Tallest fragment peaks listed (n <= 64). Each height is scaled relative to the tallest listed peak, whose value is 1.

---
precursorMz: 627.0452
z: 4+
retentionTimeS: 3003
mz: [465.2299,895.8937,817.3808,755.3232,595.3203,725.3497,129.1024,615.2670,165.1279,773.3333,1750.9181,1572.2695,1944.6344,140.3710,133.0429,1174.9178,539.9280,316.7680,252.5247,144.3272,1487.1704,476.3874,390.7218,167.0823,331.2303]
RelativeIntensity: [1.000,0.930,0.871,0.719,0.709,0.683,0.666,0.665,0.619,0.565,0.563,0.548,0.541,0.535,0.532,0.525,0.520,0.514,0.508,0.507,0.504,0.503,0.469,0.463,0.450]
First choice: (+43.01)-RC(+57.02)APSASVSSGREWSEHISSSGK (0.35); another sequence or form (0.65)
Marked peaks:
- y1-H2O, 129.1024
- immonium C(cam), 133.0429
- y5, 465.2299
- b5, 615.2670
- b7-H2O, 755.3232
- b7, 773.3333
- y15++, 817.3808
- b16++, 895.8937

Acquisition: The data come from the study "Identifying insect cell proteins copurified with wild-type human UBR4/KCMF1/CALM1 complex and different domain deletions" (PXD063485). The sample was sourced from Trichoplusia ni. Conditions of this sample: strain: High Five cells; material: purified recombinant human UBR4/KCMF1/CALM1 complex with copurified insect proteins; extract: HisTrap affinity and size-exclusion purification. Protease: trypsin. MS instrument: Orbitrap Exploris 480 | fragmentation: HCD.